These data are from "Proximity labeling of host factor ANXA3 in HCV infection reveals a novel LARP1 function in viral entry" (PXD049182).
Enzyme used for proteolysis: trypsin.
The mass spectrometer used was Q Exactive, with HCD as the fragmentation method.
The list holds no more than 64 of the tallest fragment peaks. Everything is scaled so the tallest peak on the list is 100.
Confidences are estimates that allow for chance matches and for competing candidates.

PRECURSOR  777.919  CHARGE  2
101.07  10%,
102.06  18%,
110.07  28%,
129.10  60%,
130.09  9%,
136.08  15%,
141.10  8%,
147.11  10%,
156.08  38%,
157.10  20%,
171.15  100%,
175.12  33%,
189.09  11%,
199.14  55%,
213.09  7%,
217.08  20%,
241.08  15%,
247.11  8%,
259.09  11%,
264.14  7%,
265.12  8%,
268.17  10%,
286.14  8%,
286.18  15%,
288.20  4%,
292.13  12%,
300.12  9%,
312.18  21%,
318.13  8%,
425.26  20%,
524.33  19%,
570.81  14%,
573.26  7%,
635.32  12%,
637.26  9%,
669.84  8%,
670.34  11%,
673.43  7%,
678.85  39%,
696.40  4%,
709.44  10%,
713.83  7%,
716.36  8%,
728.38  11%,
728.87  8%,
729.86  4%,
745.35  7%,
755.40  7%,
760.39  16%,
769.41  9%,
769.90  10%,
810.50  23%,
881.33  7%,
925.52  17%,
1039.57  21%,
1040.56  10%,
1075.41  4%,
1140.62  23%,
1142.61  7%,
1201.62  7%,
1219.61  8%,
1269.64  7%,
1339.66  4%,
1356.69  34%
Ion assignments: 102.06 (imm E) | 110.07 (imm H) | 156.08 (y1) | 171.15 (a2) | 189.09 (internal SE-CO) | 199.14 (b2) | 217.08 (internal SE) | 268.17 (b3-H2O) | 286.18 (b3) | 300.12 (internal SET-H2O) | 312.18 (y2) | 318.13 (internal SET) | 425.26 (y3) | 524.33 (y4) | 570.81 (y9++) | 635.32 (y10++) | 669.84 (y11-H2O++) | 670.34 (y11-NH3++) | 678.85 (y11++) | 709.44 (y5) | 728.38 (y12++) | 769.41 (p-NH3++) | 810.50 (y6) | 925.52 (y7) | 1039.57 (y8) | 1140.62 (y9) | 1269.64 (y10) | 1339.66 (y11-NH3) | 1356.69 (y11)
Potential peptides:
- VVSETNDTK(cam)VLRH, 0.90
Formula: C65H111N21O23 | Monoisotopic mass: 1553.8162 Da | Bonds covered: 12 of 12 | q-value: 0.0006 | Source protein: Keratin, type I cytoskeletal 18 (KRT18, P05783) | Location: 418-430 | Observed mass: 1553.823 Da | Order not fixed by the main ion series: none